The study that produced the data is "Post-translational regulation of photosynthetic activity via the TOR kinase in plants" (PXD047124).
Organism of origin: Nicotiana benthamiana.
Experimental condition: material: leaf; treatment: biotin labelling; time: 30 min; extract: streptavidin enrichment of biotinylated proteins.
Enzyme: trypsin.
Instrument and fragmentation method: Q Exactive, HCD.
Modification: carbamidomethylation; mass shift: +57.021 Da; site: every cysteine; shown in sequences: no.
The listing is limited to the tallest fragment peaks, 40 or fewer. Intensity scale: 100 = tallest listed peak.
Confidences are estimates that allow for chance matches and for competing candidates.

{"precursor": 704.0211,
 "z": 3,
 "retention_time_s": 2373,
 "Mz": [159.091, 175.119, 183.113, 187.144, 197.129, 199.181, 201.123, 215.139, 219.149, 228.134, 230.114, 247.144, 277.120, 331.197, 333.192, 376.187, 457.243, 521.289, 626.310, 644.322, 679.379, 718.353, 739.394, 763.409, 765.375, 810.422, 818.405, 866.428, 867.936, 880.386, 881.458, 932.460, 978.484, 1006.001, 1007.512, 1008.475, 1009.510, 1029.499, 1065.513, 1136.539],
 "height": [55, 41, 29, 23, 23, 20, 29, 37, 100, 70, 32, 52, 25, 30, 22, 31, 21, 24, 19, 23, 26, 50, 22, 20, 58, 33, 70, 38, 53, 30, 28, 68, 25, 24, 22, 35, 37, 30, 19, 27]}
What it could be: {"VFEVSLADLQKDEDQAFR": 0.99}
Modifications: none | Precursor error: +1.7 ppm | Bond coverage: 10 of 17 | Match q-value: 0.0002
Labelled peaks: y1 = 175.12, y4 = 521.29, y7 = 880.39, y8 = 1008.48, y9 = 1136.54, y12^2 = 718.35, y14^2 = 818.41, y15^2 = 867.94, y16^2 = 932.46, y17^2 = 1006.00, b2 = 247.14, b3 = 376.19, b4-H2O = 457.24, a2 = 219.15, int(SL-H2O) = 183.11, int(SL) = 201.12, int(FE) = 277.12